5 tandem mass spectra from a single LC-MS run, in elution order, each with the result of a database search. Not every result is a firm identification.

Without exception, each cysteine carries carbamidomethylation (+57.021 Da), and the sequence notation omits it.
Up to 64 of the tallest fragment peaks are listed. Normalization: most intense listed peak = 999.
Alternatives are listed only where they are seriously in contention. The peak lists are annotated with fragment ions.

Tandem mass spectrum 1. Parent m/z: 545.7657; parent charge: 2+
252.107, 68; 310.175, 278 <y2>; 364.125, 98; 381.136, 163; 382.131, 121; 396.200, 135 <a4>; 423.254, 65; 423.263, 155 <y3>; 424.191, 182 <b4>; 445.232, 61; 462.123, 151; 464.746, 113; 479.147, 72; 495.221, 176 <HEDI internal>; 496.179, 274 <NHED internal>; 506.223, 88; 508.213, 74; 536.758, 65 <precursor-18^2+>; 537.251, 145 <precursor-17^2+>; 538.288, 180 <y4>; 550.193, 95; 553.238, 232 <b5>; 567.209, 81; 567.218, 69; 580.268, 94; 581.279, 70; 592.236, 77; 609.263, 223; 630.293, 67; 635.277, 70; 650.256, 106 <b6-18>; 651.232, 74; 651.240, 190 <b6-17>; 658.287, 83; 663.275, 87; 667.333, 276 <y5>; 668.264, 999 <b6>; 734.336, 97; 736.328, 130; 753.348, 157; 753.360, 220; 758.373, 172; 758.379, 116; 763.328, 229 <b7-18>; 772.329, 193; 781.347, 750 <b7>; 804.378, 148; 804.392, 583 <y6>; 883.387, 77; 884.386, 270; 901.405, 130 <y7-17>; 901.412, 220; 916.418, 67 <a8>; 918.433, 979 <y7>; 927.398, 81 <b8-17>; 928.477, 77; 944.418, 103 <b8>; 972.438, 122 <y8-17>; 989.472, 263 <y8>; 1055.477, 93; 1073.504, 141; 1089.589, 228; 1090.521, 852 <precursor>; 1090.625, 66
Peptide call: TANHEDIYK (confidence 99%)
Modified residues: none; Cleavages seen: 8 of 8

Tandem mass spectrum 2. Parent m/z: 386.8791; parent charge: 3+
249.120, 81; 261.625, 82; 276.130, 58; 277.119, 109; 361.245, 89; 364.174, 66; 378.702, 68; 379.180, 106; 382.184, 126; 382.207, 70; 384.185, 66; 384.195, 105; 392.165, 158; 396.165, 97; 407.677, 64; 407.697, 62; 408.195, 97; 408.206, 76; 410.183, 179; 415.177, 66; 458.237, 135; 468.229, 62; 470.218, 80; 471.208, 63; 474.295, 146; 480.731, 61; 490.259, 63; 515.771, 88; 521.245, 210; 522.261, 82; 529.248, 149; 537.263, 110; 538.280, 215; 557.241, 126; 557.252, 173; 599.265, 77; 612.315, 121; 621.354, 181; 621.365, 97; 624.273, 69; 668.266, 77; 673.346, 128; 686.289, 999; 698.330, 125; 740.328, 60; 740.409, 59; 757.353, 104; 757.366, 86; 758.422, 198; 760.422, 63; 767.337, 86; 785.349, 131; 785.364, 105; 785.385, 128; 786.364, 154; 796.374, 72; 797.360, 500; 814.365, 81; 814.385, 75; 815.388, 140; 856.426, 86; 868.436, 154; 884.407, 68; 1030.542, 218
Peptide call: no reliable match

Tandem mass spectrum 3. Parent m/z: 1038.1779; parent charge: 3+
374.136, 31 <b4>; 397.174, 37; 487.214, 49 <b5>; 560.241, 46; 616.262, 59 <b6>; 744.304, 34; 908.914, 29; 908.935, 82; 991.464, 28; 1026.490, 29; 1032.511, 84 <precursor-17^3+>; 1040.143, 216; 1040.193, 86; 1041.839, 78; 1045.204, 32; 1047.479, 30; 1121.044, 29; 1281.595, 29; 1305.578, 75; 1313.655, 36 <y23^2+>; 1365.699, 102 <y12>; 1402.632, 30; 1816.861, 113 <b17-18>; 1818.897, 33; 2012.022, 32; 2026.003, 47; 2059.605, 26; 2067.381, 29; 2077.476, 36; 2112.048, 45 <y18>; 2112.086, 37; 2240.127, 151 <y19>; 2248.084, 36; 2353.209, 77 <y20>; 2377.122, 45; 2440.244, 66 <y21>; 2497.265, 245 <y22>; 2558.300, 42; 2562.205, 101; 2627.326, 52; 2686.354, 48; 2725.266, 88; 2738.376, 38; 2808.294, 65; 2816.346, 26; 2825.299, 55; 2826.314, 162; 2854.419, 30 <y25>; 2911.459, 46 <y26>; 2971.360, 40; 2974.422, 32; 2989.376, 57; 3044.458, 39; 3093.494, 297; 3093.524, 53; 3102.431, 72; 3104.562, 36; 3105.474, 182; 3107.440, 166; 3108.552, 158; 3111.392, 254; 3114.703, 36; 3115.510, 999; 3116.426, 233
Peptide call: NSGDLEGSLQDYNQLISEKPESLLYSGR (confidence 90%)
Modified residues: none; Cleavages seen: 10 of 27

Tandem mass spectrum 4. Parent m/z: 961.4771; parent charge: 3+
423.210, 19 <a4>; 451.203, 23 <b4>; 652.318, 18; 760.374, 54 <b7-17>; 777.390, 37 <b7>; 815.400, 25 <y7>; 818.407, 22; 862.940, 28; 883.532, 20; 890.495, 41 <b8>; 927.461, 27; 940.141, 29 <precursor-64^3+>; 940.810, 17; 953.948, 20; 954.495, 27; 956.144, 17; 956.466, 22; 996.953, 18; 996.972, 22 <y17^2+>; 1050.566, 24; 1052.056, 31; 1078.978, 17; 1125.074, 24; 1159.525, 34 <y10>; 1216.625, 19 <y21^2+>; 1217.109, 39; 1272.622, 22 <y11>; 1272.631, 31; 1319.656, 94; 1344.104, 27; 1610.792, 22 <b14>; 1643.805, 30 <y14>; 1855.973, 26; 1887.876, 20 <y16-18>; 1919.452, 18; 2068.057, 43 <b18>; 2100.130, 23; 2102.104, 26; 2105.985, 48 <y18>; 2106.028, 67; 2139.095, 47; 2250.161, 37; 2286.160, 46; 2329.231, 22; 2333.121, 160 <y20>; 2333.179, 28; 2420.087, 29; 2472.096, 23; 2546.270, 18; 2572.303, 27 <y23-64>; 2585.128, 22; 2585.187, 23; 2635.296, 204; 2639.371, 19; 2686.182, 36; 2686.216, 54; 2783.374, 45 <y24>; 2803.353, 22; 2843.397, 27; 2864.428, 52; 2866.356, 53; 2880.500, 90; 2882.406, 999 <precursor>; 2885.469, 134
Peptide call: VM[Oxidation]GFVNILSFDDKQINTEYSALM[Oxidation]SK (confidence 90%)
Modified residues: oxidation on M2 and oxidation on M23; Cleavages seen: 9 of 24

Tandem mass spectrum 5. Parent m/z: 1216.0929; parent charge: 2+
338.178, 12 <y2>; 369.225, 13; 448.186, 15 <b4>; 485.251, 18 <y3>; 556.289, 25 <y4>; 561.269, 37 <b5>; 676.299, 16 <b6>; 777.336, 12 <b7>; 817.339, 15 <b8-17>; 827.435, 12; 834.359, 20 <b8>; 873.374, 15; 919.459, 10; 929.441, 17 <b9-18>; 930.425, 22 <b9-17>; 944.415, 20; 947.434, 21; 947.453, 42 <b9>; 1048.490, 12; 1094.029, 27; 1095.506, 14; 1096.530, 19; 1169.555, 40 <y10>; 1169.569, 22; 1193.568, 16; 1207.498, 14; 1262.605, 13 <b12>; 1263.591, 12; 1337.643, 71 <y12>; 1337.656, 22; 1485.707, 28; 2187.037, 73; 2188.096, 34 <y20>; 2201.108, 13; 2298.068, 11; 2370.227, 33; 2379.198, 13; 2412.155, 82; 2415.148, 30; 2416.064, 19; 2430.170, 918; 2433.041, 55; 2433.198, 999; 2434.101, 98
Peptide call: NEFGIDTGIFPAPNSESVAFYR (confidence 90%)
Modified residues: none; Cleavages seen: 12 of 21

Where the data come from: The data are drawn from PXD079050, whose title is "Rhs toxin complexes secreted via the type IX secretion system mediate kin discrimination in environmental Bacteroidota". In terms of species, the sample is from Chryseobacterium nematophagum. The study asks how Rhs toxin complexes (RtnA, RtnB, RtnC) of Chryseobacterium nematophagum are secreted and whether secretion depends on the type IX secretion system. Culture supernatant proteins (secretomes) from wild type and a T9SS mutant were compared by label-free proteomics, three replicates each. Conditions of this sample: material: culture supernatant (secreted proteins); time: overnight culture; extract: TCA precipitation. Digestion: trypsin. The mass spectrometer used for acquisition was timsTOF HT.